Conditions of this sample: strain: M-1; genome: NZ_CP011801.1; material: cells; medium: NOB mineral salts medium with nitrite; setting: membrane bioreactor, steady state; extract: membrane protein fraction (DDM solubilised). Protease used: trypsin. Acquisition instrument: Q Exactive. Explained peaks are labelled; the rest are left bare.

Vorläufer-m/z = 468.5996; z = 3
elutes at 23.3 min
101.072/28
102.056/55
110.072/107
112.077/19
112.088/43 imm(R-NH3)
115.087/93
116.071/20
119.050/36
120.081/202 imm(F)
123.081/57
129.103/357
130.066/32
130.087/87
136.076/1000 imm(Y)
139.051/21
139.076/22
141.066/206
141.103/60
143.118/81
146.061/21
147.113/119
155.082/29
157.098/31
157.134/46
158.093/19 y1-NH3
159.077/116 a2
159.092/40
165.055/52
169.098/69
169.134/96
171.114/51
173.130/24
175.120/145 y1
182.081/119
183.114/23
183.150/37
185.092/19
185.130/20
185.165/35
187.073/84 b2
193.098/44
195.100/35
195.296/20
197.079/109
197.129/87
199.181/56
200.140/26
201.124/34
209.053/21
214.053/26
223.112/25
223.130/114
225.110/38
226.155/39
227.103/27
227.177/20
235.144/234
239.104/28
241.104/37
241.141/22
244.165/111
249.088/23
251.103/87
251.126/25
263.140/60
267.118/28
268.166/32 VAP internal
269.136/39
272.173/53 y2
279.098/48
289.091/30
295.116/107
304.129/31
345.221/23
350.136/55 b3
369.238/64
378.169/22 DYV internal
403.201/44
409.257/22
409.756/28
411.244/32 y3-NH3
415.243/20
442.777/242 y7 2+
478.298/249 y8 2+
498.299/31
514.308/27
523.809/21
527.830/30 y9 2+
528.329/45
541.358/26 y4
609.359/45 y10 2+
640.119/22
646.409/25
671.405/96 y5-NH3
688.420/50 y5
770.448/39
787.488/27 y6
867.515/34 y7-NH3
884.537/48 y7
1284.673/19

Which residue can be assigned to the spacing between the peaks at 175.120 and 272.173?
That is a gap of 97.053, so it matches proline (P) (residue mass 97.053).

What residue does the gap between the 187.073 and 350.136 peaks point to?
The separation is 163.063, consistent with tyrosine (Y) at residue mass 163.063.

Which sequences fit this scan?
ADYVAPVFLRPR [99%]

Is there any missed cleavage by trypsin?
There are none.

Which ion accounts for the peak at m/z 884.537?
At m/z 884.537 the ion is y7, which denotes the last 7 residues (PVFLRPR), charge 1+.